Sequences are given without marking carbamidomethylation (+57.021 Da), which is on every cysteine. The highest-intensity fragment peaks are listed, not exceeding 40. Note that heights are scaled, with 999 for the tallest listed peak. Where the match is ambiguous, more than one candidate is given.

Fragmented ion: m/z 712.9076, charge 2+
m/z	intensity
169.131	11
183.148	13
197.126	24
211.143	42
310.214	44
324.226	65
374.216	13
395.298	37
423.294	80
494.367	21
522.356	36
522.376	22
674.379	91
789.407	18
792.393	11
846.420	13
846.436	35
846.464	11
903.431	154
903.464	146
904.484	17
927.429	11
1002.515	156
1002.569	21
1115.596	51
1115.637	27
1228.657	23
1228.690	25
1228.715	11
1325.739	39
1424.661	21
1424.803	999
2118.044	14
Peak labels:
* 169.131 = a2
* 197.126 = b2
* 310.214 = b3
* 324.226 = internal PLL
* 395.298 = a4
* 423.294 = b4
* 494.367 = a5
* 522.356 = b5
* 674.379 = y6
* 789.407 = y7
* 846.436 = y8
* 903.464 = y9
* 1002.515 = y10
* 1115.596 = y11
* 1228.690 = y12
* 1325.739 = y13
* 1424.803 = precursor
Leading candidate: VPLLVGGN[+0.9840]GTEVLR
Probability: 0.99
Mods: deamidation on N8; Elemental formula: C63H109N17O20; Monoisotopic mass: 1423.8035 Da; Precursor mass error: -2.0 ppm; Cleavages seen: 8 of 13; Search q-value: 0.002; Order not shown by the fragments: G9-R14

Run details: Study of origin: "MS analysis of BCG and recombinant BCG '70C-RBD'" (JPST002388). The study checks expression of a recombinant fusion protein (MPB70 C-terminal region with the SARS-CoV-2 spike receptor-binding domain) in Mycobacterium bovis BCG. Culture filtrate and cell lysate of parental BCG and recombinant BCG 70C-RBD were separated by SDS-PAGE, and bands near 40 and 60 kDa were analysed by LC-MS/MS. Conditions of this sample: organism: Mycobacterium bovis BCG; medium: Sauton medium; extract: SDS-PAGE gel band, in-gel trypsin digest. The enzyme used for digestion was trypsin. Data were collected on TripleTOF 5600.